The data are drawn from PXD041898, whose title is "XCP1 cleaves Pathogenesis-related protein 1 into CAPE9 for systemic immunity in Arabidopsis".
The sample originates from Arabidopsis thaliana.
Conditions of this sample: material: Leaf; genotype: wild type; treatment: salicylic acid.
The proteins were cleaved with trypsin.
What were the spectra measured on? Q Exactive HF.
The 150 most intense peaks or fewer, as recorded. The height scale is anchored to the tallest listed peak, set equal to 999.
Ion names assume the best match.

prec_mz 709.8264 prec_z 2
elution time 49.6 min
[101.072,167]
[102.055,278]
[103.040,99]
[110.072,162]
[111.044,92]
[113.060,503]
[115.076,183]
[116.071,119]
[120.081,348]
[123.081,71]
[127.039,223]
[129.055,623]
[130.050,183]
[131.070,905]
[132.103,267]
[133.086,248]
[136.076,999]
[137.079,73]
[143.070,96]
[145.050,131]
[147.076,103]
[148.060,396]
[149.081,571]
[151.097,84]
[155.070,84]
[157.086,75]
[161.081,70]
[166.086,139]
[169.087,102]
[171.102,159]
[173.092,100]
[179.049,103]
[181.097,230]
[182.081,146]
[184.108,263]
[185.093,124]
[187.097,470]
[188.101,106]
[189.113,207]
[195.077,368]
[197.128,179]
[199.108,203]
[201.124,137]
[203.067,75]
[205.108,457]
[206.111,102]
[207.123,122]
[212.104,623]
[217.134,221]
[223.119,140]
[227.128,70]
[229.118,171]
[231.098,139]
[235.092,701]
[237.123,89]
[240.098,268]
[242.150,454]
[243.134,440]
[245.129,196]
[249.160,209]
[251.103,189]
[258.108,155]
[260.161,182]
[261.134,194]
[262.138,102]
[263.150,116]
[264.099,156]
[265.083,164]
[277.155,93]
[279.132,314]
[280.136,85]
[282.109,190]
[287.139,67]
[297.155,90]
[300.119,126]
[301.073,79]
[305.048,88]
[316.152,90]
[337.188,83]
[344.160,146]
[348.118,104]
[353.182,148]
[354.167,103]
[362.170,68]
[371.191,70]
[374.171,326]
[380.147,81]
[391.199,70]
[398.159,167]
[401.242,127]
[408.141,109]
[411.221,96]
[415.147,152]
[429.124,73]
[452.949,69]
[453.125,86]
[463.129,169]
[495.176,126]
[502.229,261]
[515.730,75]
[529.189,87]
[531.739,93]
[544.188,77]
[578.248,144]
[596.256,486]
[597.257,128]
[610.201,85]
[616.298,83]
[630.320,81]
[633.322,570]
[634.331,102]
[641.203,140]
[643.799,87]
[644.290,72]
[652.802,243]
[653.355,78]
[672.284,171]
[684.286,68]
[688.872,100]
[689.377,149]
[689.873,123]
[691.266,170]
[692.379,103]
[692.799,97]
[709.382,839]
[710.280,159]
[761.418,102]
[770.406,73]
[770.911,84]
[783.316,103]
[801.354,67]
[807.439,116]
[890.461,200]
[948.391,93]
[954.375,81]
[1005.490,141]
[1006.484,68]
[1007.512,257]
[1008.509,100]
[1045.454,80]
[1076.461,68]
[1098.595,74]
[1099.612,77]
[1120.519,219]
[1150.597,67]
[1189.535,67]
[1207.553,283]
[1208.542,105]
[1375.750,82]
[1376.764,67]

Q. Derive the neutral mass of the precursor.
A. (m/z − 1.00728) × 2 = 1417.638 Da.

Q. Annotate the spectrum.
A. y1 at 132.103, y2 at 260.161, y5 at 633.322, y6 at 761.418, y7 at 890.461, y8 at 1005.490, y9 at 1120.519, y10 at 1207.553, y11²⁺ at 652.802, b2 at 212.104, b5 at 529.189, b9²⁺ at 515.730, b11²⁺ at 644.290, y2-H2O at 242.150, y2-NH3 at 243.134, y3-H2O at 371.191, y5-NH3 at 616.298, y10-H2O at 1189.535, y11-H2O²⁺ at 643.799, b2-NH3 at 195.077, b3-NH3 at 282.109, b6-NH3 at 641.203, a2 at 184.108, int(PSD) at 300.119, int(PFE) at 374.171, int(PSDD) at 415.147, int(PFEQ) at 502.229, int(PSDDE) at 544.188, int(PSDDEK) at 672.284, imm(Q) at 101.072, imm(E) at 102.055, imm(F) at 120.081, y5 13C at 634.331

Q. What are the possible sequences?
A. NPSDDEKPFEQL
ID confidence: confident

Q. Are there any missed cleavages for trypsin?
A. None.

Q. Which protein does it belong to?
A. Copper transporter 6 (COPT6, Q8GWP3), residues 134 to 145 (shared; other genes: 3).

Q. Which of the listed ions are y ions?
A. y1, y2, y5, y6, y7, y8, y9, y10 and y11.

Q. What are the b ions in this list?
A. b2, b5, b9 and b11.